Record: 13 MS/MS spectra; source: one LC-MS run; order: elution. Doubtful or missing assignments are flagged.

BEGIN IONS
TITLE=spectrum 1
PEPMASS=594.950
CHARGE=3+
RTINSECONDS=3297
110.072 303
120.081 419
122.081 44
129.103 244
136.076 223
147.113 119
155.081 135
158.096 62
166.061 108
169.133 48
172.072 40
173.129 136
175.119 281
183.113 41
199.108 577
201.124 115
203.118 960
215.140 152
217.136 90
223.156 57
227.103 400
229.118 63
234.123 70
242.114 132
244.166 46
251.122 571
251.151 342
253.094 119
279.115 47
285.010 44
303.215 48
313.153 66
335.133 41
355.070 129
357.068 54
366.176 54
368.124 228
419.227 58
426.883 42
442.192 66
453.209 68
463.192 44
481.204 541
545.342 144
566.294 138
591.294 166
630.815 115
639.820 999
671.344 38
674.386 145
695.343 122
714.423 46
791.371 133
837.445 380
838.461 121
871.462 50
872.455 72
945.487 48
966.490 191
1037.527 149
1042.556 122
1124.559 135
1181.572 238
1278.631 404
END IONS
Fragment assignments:
y_1 +R: 175.119
y_2 +K: 303.215
y_4 +EL: 545.342
y_5 +E: 674.386
y_6 +Y: 837.445
y_6 2+: 419.227
y_7 +E: 966.490
y_8 +A: 1037.527
y_9 +S: 1124.559
y_10 +G: 1181.572
y_10 2+: 591.294
y_11 +P: 1278.631
y_11 2+: 639.820
b_2 +FM: 279.115
y_11-H2O 2+: 630.815
y_12-H2O 2+: 695.343
a_2: 251.122
internal PG: 155.081
internal PE-CO: 199.108
internal PE: 227.103
internal PGS: 242.114
internal PGSA: 313.153
internal PGSAE: 442.192
immonium F: 120.081
immonium Y: 136.076
Candidate: FMPEPGSAEYEELKR
P(correct): 99%
Modifications: none
Theoretical neutral mass: 1781.8294 Da

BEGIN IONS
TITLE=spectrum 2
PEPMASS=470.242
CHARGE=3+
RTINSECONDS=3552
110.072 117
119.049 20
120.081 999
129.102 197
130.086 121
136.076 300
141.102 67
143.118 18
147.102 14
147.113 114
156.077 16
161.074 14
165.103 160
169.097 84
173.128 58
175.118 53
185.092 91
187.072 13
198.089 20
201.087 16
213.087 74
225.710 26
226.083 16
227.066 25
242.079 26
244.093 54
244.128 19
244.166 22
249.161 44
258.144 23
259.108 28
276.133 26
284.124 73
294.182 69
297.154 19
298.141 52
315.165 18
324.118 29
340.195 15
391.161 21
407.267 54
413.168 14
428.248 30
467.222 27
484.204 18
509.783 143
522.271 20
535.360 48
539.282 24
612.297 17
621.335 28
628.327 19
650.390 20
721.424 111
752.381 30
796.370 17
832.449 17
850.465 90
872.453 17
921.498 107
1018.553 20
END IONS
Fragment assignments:
y_1 +K: 147.113
y_2 +F: 294.182
y_3 +L: 407.267
y_4 +K: 535.360
y_5 +D: 650.390
y_6 +A: 721.424
y_7 +E: 850.465
y_8 +A: 921.498
y_9 +P: 1018.553
y_9 2+: 509.783
b_2 +FQ: 276.133
b_3 +D: 391.161
y_1-H2O: 129.102
y_1-NH3: 130.086
y_7-H2O: 832.449
b_2-NH3: 259.108
internal PA-CO: 141.102
internal PA: 169.097
internal DP-CO: 185.092
internal AD: 187.072
internal AE: 201.087
internal DP: 213.087
internal QD: 244.093
internal DK: 244.128
internal DPA: 284.124
internal PAE: 298.141
internal ADK: 315.165
internal DPAE: 413.168
internal ADKL: 428.248
internal PAEAD: 484.204
internal PAEADK: 612.297
immonium F: 120.081
Candidate: FQDPAEADKLFK
P(correct): 99%
Modifications: none
Theoretical neutral mass: 1407.7034 Da

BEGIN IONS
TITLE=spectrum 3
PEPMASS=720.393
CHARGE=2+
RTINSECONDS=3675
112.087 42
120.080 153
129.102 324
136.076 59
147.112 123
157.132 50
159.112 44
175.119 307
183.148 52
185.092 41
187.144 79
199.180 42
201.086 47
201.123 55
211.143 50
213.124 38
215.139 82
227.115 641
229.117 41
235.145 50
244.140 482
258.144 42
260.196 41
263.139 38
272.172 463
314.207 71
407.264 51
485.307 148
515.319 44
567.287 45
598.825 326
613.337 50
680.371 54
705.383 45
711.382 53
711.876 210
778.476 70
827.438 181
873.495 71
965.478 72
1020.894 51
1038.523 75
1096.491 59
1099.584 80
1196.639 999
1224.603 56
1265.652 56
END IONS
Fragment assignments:
y_1 +R: 175.119
y_5: 613.337
y_7 +IF: 873.495
y_9 +PE: 1099.584
y_10 +P: 1196.639
y_10 2+: 598.825
b_2 +SR: 244.140
b_5 +PPE: 567.287
b_6 +I: 680.371
b_7 +F: 827.438
b_9 +PN: 1038.523
b_11 +LN: 1265.652
b_2-NH3: 227.115
prec-H2O 2+: 711.382
prec-NH3 2+: 711.876
immonium R-NH3: 112.087
immonium F: 120.080
Candidate: SRPPEIFPNLNR
P(correct): 99%
Modifications: none
Theoretical neutral mass: 1438.7681 Da

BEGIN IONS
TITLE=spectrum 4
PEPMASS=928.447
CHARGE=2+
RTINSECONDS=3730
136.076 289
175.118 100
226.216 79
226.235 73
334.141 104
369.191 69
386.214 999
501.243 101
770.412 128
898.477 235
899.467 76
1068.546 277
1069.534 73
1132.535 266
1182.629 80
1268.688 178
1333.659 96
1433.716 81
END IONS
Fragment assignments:
y_1 +R: 175.118
y_3 +PN: 386.214
y_4 +D: 501.243
y_7 +GLV: 770.412
y_9 +GA: 898.477
y_11 +SM[Oxidation]: 1132.535
y_14 +TSL: 1433.716
y_3-NH3: 369.191
y_11-CH4SO: 1068.546
b_3-H2O: 334.141
immonium Y: 136.076
Candidate: TSYATSLSM[Oxidation]GAGLVDPNR
P(correct): 90%
Modifications: oxidation on M9
Theoretical neutral mass: 1854.8782 Da

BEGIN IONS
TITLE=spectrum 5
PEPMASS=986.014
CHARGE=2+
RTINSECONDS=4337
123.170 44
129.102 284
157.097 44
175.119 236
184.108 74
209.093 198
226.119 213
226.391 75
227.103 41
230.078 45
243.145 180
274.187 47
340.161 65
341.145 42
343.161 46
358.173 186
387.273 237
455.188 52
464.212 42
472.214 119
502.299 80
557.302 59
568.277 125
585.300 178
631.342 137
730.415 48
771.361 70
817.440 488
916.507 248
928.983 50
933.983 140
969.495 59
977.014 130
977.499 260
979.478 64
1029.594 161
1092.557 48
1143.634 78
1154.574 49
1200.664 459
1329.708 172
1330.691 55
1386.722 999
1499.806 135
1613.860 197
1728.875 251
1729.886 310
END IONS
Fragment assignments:
y_1 +R: 175.119
y_2 +V: 274.187
y_3 +I: 387.273
y_4 +D: 502.299
y_5 +E: 631.342
y_6 +V: 730.415
y_7 +S: 817.440
y_8 +V: 916.507
y_9 +L: 1029.594
y_10 +N: 1143.634
y_11 +G: 1200.664
y_12 +E: 1329.708
y_13 +G: 1386.722
y_14 +L: 1499.806
y_15 +N: 1613.860
y_16 +D: 1728.875
y_17 2+ +K: 928.983
b_2 +NK: 243.145
b_3 +D: 358.173
b_4 +N: 472.214
b_5 +L: 585.300
b_7 +GE: 771.361
b_11: 1154.574
b_2-NH3: 226.119
b_3-H2O: 340.161
b_3-NH3: 341.145
b_4-NH3: 455.188
b_5-NH3: 568.277
a_5: 557.302
prec-H2O 2+: 977.014
prec-NH3 2+: 977.499
internal DN: 230.078
internal DNL: 343.161
y_16 isotope: 1729.886
Candidate: NKDNLGEGNLVSVEDIVR
P(correct): 99%
Modifications: none
Theoretical neutral mass: 1970.0069 Da

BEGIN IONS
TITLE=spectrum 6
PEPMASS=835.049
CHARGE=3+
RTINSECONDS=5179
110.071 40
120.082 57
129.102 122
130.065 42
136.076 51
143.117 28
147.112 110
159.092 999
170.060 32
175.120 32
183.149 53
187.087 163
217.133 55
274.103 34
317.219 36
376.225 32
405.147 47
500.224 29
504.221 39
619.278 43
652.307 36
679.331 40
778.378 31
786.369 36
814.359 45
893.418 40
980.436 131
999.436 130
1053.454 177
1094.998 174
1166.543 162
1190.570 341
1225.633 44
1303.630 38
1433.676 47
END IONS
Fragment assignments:
y_1 +K: 147.112
y_3 +GL: 317.219
y_7: 778.378
y_9 +SD: 980.436
y_11 +PI: 1190.570
y_13 +GW: 1433.676
y_20 2+: 1094.998
y_1-H2O: 129.102
immonium H: 110.071
immonium F: 120.082
immonium W: 159.092
Candidate: GAWPFSTADHGWPISDC[Carbamidomethyl]TAEGLK
P(correct): 90%
Modifications: carbamidomethylation on C17
Theoretical neutral mass: 2502.1274 Da

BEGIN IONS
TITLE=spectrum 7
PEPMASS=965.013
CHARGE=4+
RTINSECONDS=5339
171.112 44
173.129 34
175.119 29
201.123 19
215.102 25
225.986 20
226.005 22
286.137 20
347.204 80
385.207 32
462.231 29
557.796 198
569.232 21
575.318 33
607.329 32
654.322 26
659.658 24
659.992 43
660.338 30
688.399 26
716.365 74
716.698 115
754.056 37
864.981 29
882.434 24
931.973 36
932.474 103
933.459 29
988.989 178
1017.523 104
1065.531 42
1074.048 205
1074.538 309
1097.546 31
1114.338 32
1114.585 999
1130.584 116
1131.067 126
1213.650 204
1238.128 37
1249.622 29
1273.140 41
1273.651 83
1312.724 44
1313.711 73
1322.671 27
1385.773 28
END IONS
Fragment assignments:
y_1 +R: 175.119
y_3 +TA: 347.204
y_4 +D: 462.231
y_5 +L: 575.318
y_6 +L: 688.399
y_9 +SNQ: 1017.523
y_10 +P: 1114.585
y_10 2+: 557.796
y_11 +V: 1213.650
y_11 2+: 607.329
y_12 +V: 1312.724
b_2 +SL: 201.123
b_11: 1249.622
b_16 2+: 882.434
b_17 2+ +V: 931.973
b_18 2+ +N: 988.989
b_18 3+: 659.658
b_20 2+ +LG: 1074.048
b_20 3+: 716.365
b_21 2+ +L: 1130.584
b_21 3+: 754.056
b_24 2+ +VDA: 1273.140
b_25 2+ +V: 1322.671
y_10-NH3: 1097.546
b_12-CH4SO: 1313.711
b_20-NH3 2+: 1065.531
a_2: 173.129
internal AV: 171.112
internal VD: 215.102
internal VDA: 286.137
internal GLVD: 385.207
b_18 3+ isotope: 659.992
b_20 3+ isotope: 716.698
b_24 2+ isotope: 1273.651
Candidate: SLEM[Oxidation]M[Oxidation]LTSKPVKGEEAVNLGLVDAVVPSNQLLDTAR
P(correct): 90%
Modifications: oxidation on M4 and oxidation on M5
Theoretical neutral mass: 3855.9962 Da

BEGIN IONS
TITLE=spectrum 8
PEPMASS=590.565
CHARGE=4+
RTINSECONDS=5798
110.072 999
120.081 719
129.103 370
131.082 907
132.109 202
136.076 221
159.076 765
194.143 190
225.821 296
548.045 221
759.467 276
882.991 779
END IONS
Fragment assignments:
y_7: 759.467
y_15 2+: 882.991
b_2 +SA: 159.076
y_1-H2O: 129.103
a_2: 131.082
immonium H: 110.072
immonium F: 120.081
immonium Y: 136.076
Candidate: SATPTHPPYFEMIKDAIVTLK
P(correct): 60%
Not ruled out: none of these 40%

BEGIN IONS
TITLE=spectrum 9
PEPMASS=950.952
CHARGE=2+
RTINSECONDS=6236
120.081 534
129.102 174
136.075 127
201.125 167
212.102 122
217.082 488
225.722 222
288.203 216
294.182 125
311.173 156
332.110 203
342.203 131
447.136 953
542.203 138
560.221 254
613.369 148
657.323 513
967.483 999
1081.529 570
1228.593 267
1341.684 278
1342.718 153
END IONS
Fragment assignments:
y_2 +FK: 294.182
y_5 +FTD: 657.323
y_8 +PNV: 967.483
y_9 +N: 1081.529
y_10 +F: 1228.593
y_11 +L: 1341.684
b_2 +DT: 217.082
b_3 +D: 332.110
b_4 +D: 447.136
b_5 +I: 560.221
y_1-H2O: 129.102
b_5-H2O: 542.203
internal NP: 212.102
internal PNV: 311.173
internal DIL: 342.203
immonium F: 120.081
Candidate: DTDDILFNPNVFTDFK
P(correct): 99%
Modifications: none
Theoretical neutral mass: 1899.8891 Da

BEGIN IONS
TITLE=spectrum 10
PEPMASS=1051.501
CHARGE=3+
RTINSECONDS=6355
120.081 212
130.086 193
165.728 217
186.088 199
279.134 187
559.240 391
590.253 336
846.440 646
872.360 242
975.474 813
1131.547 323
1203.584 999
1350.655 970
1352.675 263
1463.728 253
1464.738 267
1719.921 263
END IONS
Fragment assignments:
y_7: 846.440
y_8 +E: 975.474
y_10 +DL: 1203.584
y_11 +F: 1350.655
y_12 +L: 1463.728
b_5: 559.240
b_8 +PSE: 872.360
y_1-NH3: 130.086
internal GQ: 186.088
immonium F: 120.081
y_12 isotope: 1464.738
Candidate: DKDAEPSEFEVSVGQALFDLENTNQELK
P(correct): 90%
Modifications: none
Theoretical neutral mass: 3151.4833 Da

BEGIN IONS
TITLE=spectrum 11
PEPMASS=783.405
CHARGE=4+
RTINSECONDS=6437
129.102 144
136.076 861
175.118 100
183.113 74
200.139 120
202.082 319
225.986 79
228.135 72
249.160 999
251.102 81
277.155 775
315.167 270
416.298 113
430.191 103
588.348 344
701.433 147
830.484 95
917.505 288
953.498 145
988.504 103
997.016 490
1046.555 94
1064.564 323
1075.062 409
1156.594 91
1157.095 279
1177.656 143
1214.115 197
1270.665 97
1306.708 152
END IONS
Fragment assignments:
y_1 +R: 175.118
y_3 +LK: 416.298
y_5 +GD: 588.348
y_6 +I: 701.433
y_7 +E: 830.484
y_8 +S: 917.505
y_9 +F: 1064.564
y_10 +L: 1177.656
y_11 +E: 1306.708
y_16 2+: 953.498
y_17 2+ +S: 997.016
y_18 2+ +V: 1046.555
y_19 2+ +G: 1075.062
y_20 2+ +Y: 1156.594
y_21 2+ +D: 1214.115
y_22 2+ +L: 1270.665
b_2 +LY: 277.155
y_3-NH3 2+: 200.139
y_17-NH3 2+: 988.504
a_2: 249.160
internal SN: 202.082
internal NL: 228.135
internal ISN: 315.167
internal SNLD: 430.191
immonium Y: 136.076
Candidate: LYISNLDYGVSNEDIKELFSEIGDLKR
P(correct): 99%
Modifications: none
Theoretical neutral mass: 3129.5870 Da

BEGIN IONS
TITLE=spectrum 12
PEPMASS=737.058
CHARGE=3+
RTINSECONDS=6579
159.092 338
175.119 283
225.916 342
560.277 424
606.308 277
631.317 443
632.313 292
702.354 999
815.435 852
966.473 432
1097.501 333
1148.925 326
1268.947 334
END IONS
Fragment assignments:
y_1 +R: 175.119
y_5: 560.277
y_6 +A: 631.317
y_7 +A: 702.354
y_8 +I: 815.435
b_9: 966.473
b_10 +M: 1097.501
b_12-H2O 2+: 632.313
immonium W: 159.092
Candidate: SHVVNTAWAMLALIAAGQAER
P(correct): 90%
Modifications: none
Theoretical neutral mass: 2208.1474 Da

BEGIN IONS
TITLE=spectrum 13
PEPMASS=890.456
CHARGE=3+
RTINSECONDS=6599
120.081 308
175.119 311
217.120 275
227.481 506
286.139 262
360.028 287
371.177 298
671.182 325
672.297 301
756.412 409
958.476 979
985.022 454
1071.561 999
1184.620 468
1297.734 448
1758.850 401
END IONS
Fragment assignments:
y_1 +R: 175.119
y_6: 756.412
y_8 +SD: 958.476
y_9 +I: 1071.561
y_10 +L: 1184.620
y_11 +L: 1297.734
y_15: 1758.850
y_17 2+ +PL: 985.022
b_3 +VDA: 286.139
internal PLC[Carbamidomethyl]: 371.177
internal PLC[Carbamidomethyl]DSV: 672.297
immonium F: 120.081
Candidate: VDAAMVNPLC[Carbamidomethyl]DSVLLISDHSLFPR
P(correct): 90%
Modifications: carbamidomethylation on C10
Theoretical neutral mass: 2668.3353 Da

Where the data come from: This sample is of Solanum lycopersicum origin. Proteomes of tomato Micro-Tom wild type and gh3 mutant stamens are compared. Stamens from 10 mm buds were sampled under normal conditions and after 5 days of heat stress. The design tests genotype and heat effects. Conditions of this sample: strain: Micro-Tom; material: stamens from 10 mm floral buds. Digestion was done with trypsin. MS/MS acquired on Q Exactive.